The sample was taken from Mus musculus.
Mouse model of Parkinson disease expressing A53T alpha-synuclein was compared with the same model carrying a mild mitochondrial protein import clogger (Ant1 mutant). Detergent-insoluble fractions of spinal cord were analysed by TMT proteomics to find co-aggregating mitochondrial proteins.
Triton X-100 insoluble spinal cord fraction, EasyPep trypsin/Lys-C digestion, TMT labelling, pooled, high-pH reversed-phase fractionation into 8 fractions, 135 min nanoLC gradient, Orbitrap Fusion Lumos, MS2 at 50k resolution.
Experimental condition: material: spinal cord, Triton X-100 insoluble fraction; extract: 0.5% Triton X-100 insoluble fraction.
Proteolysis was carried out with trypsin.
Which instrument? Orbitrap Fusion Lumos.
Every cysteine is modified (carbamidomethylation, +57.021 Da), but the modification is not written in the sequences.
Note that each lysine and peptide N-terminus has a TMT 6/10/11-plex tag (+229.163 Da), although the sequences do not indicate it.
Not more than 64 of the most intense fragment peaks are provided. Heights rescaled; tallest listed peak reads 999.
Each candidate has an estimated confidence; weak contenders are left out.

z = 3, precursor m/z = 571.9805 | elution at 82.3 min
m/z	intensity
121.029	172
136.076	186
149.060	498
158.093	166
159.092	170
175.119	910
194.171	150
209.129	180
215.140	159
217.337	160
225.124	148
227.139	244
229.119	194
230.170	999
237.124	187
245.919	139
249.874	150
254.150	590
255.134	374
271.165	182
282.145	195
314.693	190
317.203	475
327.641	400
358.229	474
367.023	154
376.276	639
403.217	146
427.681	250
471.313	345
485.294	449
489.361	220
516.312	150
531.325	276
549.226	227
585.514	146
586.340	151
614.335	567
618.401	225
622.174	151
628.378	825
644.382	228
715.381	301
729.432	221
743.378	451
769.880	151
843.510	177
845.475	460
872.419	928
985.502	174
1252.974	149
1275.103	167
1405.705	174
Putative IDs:
- SPAEEELTPSAVVR (confidence 99%)
PTMs: only the fixed ones
Precursor error: +2.9 ppm
Share of listed intensity explained: 44%
Backbone bonds with an ion: 9 of 13
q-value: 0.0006
Order not shown by the fragments: P2-A3, S10-V13
Annotated peaks:
m/z 158.093: y_1-17
m/z 175.119: y_1
m/z 230.170: whole tag
m/z 314.693: y_6^2
m/z 317.203: b_1
m/z 485.294: b_3
m/z 531.325: y_5
m/z 586.340: a_4
m/z 614.335: b_4
m/z 628.378: y_6
m/z 715.381: a_5
m/z 729.432: y_7
m/z 743.378: b_5
m/z 872.419: b_6
m/z 985.502: b_7